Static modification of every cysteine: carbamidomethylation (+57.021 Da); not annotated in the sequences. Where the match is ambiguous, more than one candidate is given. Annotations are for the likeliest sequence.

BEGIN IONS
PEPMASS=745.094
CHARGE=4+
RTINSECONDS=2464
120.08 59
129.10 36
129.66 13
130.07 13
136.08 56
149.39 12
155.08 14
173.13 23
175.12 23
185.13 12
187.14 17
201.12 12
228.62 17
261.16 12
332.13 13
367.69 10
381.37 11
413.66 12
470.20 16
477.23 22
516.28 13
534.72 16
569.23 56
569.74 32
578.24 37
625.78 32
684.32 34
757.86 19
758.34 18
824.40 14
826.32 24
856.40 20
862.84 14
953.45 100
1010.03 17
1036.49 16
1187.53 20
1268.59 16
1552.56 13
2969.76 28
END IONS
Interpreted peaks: 120.08: immonium F; 136.08: immonium Y; 173.13: int. SI-CO; 175.12: y1; 201.12: int. SI; 261.16: int. FI; 332.13: b6++; 413.66: b7++; 470.20: b8++; 477.23: y8++; 534.72: b9++; 578.24: b10++; 625.78: b11-H2O++; 684.32: b12++; 757.86: b13++; 826.32: b7; 856.40: y7; 953.45: y8; 1036.49: y9-CH4SO; 1187.53: y10
What it could be:
#1 HSHEGDYLESIVFIYSM(+15.99)PGYTCSIR (confidence 0.90)
Calculated mass: 2976.3422 Da; Explained intensity: 60%; Backbone bonds with an ion: 11 of 24; Observed mass: 2976.347 Da

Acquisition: Sample from Homo sapiens. Experimental condition: strain: A431; treatment: BH3-mimetic cocktail (ABT-737 plus S63845); dose: 2.5 µM ABT-737, 0.5 µM S63845. Digestion enzyme: trypsin. The measurements used Orbitrap Eclipse as the mass spectrometer and HCD for fragmentation.